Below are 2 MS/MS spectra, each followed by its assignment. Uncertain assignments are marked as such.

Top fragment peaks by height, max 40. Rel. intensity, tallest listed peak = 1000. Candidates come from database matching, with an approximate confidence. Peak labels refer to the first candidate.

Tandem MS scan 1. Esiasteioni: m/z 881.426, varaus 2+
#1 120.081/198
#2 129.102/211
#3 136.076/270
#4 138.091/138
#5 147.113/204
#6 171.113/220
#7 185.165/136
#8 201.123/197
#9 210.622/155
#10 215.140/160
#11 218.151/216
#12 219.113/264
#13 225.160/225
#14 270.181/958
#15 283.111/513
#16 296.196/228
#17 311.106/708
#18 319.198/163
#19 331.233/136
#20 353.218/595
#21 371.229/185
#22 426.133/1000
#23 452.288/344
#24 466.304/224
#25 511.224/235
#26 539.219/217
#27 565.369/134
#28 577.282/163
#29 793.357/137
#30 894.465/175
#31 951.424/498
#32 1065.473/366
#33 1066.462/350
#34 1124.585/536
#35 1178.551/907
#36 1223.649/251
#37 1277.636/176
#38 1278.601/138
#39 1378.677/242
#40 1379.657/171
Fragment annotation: [(147.113, "y1"), (218.151, "y2"), (331.233, "y3"), (1124.585, "y10"), (1223.649, "y11"), (311.106, "b2"), (426.133, "b3"), (539.219, "b4"), (129.102, "y1-H2O"), (201.123, "y2-NH3"), (283.111, "a2"), (511.224, "a4"), (136.076, "Y immonium")]
Candidate sequences:
  M[+15.9949]YDIVTEGTYEIIAK (prob. 45%)
  M[+15.9949]YDIVTEGTYELIAK (prob. 45%)
I/L variants: identical fragment masses.

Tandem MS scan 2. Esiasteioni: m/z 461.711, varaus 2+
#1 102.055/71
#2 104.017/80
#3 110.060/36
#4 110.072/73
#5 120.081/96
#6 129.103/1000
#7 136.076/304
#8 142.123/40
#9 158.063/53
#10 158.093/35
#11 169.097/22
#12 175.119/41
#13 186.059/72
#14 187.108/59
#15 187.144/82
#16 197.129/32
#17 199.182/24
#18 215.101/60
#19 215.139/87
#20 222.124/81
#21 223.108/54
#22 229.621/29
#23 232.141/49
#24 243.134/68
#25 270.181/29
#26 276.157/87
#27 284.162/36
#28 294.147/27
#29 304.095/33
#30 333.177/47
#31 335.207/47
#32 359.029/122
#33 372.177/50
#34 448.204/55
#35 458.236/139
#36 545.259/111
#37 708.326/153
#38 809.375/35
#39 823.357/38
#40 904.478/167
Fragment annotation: [(276.157, "y2"), (333.177, "y3"), (448.204, "y4"), (545.259, "y5"), (708.326, "y6"), (823.357, "y7"), (215.101, "b2"), (129.103, "y1-H2O"), (187.108, "a2"), (102.055, "E immonium"), (136.076, "Y immonium")]
Candidate sequences:
  VDYPN[+0.9840]GEK (prob. 99%)

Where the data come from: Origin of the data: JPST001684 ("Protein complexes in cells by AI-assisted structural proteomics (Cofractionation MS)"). Species sampled: Bacillus subtilis subsp. subtilis str. 168. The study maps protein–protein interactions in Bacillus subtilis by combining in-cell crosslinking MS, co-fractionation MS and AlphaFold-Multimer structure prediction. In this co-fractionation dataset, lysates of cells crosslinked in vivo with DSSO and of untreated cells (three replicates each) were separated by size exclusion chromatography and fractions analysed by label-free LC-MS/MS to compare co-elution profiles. The digest was prepared with trypsin. MS instrument: Q Exactive.